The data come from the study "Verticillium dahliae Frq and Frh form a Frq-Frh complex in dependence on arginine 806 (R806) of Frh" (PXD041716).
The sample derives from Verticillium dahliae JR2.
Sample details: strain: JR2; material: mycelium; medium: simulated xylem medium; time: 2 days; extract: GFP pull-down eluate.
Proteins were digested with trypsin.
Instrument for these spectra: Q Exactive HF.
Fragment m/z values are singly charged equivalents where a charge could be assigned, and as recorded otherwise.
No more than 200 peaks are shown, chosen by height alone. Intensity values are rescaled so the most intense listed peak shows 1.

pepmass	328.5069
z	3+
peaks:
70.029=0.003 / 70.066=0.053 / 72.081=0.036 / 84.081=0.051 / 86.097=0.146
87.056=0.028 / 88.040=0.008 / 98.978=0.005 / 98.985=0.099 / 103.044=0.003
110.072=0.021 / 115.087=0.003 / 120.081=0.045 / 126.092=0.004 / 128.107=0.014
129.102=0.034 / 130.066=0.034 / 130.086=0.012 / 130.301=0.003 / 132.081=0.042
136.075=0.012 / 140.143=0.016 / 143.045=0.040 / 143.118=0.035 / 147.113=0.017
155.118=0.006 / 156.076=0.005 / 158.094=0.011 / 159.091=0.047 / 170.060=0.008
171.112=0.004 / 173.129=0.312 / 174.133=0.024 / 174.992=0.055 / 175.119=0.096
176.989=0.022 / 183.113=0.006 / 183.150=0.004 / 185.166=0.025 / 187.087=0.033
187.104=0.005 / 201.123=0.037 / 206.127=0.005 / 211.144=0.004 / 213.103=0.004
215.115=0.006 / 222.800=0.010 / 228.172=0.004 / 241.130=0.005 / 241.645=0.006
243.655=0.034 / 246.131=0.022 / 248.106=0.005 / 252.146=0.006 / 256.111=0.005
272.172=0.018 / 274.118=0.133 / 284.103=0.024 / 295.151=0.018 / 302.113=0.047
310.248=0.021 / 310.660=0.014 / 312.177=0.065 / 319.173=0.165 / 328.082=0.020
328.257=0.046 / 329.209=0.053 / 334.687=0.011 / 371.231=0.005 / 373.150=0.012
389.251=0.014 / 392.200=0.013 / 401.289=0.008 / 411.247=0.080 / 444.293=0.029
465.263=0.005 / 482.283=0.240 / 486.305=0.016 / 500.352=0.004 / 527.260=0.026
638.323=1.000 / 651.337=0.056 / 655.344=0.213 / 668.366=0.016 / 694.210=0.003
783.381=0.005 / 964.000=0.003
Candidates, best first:
1. SLDWAVHR (prob. 0.99)
PTMs: none; Error: +0.4 ppm; Share of listed intensity explained: 32%; Backbone bonds with an ion: 6 of 7; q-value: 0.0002; Species: Verticillium dahliae; Measured neutral mass: 982.499 Da
Annotation: 175.119 y1 +R, 312.177 y2 +H, 411.247 y3 +V, 206.127 y3++, 482.283 y4 +A, 241.645 y4++, 668.366 y5 +W, 334.687 y5++, 783.381 y6 +D, 392.200 y6++, 201.123 b2 +SL, 158.094 y1-NH3, 295.151 y2-NH3, 465.263 y4-NH3, 651.337 y5-NH3, 183.113 b2-H2O, 173.129 a2, 373.150 internal DWA, 72.081 immonium V, 86.097 immonium L/I, 88.040 immonium D, 110.072 immonium H, 159.091 immonium W, 174.133 a2 13C